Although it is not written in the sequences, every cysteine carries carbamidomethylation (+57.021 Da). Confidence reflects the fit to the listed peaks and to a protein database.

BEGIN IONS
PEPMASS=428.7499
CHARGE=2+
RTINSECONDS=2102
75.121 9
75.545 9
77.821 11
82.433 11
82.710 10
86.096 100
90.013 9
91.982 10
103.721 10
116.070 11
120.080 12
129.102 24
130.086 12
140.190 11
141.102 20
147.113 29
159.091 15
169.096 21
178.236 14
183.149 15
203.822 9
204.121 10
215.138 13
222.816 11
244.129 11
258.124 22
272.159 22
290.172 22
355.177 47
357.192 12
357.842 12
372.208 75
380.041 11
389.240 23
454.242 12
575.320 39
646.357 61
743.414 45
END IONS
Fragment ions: 147.11 -> y1, 290.17 -> y2, 389.24 -> y3, 575.32 -> y4, 646.36 -> y5, 743.41 -> y6, 372.21 -> y6++, 129.10 -> y1-H2O, 130.09 -> y1-NH3, 272.16 -> y2-H2O, 183.15 -> a2, 141.10 -> int. PA-CO, 169.10 -> int. PA, 258.12 -> int. AW, 355.18 -> int. PAW, 357.19 -> int. AWV, 454.24 -> int. PAWV, 86.10 -> immonium L/I, 159.09 -> immonium W
Ranked matches:
1) LPAWVE[+14.0157]K (0.90)
Modified residues: methylation on E6
Elemental formula: C42H65N9O10
Error: -0.2 ppm
Matched intensity: 75%
Bond coverage: 6 of 6
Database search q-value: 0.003

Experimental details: The sample was taken from Prevotella intermedia ATCC 25611 = DSM 20706. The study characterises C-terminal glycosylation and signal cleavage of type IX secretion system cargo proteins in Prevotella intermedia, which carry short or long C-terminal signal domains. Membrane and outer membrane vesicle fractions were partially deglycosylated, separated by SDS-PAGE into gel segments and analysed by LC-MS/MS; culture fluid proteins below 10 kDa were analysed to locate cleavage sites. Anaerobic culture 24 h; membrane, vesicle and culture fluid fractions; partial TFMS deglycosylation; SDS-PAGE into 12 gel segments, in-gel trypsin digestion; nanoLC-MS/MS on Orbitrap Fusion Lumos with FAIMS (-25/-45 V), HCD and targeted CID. The sample: strain: ATCC 25611; medium: brain-heart infusion and tryptic soy broth with hemin, vitamin K and cysteine; time: 24 h growth. Digested with trypsin. What were the spectra measured on? Orbitrap Fusion Lumos.